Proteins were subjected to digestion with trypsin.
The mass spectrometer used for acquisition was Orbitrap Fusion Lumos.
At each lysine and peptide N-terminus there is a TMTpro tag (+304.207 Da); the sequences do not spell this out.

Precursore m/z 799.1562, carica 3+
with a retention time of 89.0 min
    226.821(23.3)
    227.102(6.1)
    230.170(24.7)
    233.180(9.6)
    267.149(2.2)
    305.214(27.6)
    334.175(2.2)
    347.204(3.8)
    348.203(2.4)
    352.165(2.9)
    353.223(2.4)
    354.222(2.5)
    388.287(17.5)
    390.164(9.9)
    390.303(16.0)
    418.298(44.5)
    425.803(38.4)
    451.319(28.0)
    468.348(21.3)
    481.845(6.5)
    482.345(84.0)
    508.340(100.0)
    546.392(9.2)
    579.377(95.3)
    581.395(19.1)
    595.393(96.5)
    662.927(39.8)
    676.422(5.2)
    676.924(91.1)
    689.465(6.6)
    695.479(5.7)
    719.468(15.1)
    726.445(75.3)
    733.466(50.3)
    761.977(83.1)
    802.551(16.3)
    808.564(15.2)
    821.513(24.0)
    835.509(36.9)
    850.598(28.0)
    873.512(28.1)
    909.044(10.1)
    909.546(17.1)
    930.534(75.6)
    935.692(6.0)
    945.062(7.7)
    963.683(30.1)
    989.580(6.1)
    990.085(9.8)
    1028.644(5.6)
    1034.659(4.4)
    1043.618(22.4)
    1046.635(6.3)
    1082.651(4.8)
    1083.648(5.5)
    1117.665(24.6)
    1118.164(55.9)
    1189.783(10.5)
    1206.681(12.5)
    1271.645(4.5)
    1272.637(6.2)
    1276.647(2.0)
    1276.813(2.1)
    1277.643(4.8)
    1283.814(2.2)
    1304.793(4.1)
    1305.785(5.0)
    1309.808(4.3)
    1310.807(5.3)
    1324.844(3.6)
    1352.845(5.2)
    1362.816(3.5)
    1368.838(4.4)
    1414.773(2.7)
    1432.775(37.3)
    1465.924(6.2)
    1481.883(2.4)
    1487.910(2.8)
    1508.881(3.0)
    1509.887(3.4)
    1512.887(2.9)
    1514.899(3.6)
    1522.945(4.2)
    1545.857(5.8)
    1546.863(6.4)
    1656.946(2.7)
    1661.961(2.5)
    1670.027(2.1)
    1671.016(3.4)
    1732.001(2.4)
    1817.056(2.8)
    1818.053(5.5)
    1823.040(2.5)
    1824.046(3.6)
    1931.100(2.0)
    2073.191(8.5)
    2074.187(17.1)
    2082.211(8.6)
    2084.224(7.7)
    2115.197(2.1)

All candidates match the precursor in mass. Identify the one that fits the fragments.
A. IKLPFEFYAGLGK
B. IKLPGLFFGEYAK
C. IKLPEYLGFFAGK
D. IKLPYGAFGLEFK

IKLPEYLGFFAGK (C). The number of matched b and y ions is 10 for A, 10 for B, 27 for C and 10 for D.

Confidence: 0.99
Interpreted peaks: [(451.319, "y1"), (508.340, "y2"), (579.377, "y3"), (726.445, "y4"), (873.512, "y5"), (930.534, "y6"), (1043.618, "y7"), (1206.681, "y8"), (1432.775, "y10"), (1545.857, "y11"), (989.580, "y12 2+"), (418.298, "b1"), (850.598, "b2"), (425.803, "b2 2+"), (963.683, "b3"), (482.345, "b3 2+"), (1189.783, "b5"), (595.393, "b5 2+"), (1352.845, "b6"), (676.924, "b6 2+"), (1465.924, "b7"), (733.466, "b7 2+"), (1522.945, "b8"), (761.977, "b8 2+"), (1670.027, "b9"), (835.509, "b9 2+"), (909.044, "b10 2+"), (1414.773, "y10-H2O"), (390.303, "a1"), (935.692, "a3"), (1324.844, "a6"), (227.102, "int(PE)"), (334.175, "int(YLG)"), (352.165, "int(GFF)"), (390.164, "int(PEY)"), (546.392, "int(KL)"), (305.214, "tag ion"), (909.546, "b10 2+ iso1"), (990.085, "y12 2+ iso1"), (1546.863, "y11 iso1")]